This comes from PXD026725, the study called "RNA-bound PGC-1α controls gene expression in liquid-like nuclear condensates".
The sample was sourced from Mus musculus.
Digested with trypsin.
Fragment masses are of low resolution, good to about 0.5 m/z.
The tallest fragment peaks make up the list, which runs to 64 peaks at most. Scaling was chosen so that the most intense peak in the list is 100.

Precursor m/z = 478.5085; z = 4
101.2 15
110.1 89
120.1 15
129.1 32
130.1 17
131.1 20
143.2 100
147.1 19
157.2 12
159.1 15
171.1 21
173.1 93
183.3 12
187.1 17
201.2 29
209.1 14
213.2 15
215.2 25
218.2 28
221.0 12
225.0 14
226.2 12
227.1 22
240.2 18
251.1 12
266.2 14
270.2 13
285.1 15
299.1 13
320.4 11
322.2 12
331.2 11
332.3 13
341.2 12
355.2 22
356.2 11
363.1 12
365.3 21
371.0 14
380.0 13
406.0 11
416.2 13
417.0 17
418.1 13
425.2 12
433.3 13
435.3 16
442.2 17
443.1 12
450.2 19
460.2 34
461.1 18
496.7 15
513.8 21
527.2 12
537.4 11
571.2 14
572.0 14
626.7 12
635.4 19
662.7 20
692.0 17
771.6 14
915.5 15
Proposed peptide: GLSLSALQDLC[Carbamidomethyl]RELHAK (0.99)
Modified residues: carbamidomethylation on C11 | Molecular formula: C81H139N25O26S | Calculated monoisotopic mass: 1910.0044 Da | Mass error: +0.3 ppm | Bonds covered: 7 of 16 | Protein: Troponin I, slow skeletal muscle (Tnni1, Q9WUZ5) | Position in protein: 56-72 | Organism: Mus musculus | Measured neutral mass: 1910.005 Da
Fragment ions: 110.1 is Imm-H; 129.1 is y1-H2O; 143.2 is a2; 147.1 is y1; 171.1 is b2; 218.2 is y2; 240.2 is b3-H2O; 355.2 is y3; 513.8 is y8^2; 635.4 is y10^2; 692.0 is y11^2